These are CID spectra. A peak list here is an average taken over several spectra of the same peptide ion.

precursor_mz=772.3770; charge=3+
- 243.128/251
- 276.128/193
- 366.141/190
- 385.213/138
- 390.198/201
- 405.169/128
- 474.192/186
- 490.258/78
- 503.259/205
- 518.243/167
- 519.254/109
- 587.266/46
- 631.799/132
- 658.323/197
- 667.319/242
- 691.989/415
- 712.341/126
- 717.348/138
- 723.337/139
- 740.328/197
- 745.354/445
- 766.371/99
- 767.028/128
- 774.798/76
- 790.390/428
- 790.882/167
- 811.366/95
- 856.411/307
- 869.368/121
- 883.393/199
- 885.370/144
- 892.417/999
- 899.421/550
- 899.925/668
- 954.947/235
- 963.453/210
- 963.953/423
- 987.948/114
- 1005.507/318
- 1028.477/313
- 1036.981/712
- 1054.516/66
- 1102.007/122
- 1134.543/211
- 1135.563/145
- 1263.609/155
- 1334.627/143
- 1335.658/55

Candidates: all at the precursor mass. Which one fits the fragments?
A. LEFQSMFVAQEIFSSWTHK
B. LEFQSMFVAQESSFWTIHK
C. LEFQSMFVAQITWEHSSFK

Candidate A. The number of matched b and y ions is 17 for A, 13 for B and 11 for C.

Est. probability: 0.99
Fragment annotation: y3+ 385.213, y5+ 658.323, y6+ 745.354, y7+ 892.417, y8+ 1005.507, y8++ 503.259, y9+ 1134.543, y10++ 631.799, y11++ 667.319, y13++ 790.390, y15++ 899.421, y16++ 963.453, y17++ 1036.981, b2+ 243.128, b3+ 390.198, b4+ 518.243, b7+ 883.393, y16-NH3++ 954.947, y17-NH3++ 1028.477, b5-H2O+ 587.266, a4+ 490.258, precursor-H2O+++ 766.371, int. FQ 276.128, int. SMF 366.141, int. EFQ 405.169, b4+ 13C 519.254, y13++ 13C 790.882, y15++ 13C 899.925, y16++ 13C 963.953, y9+ 13C 1135.563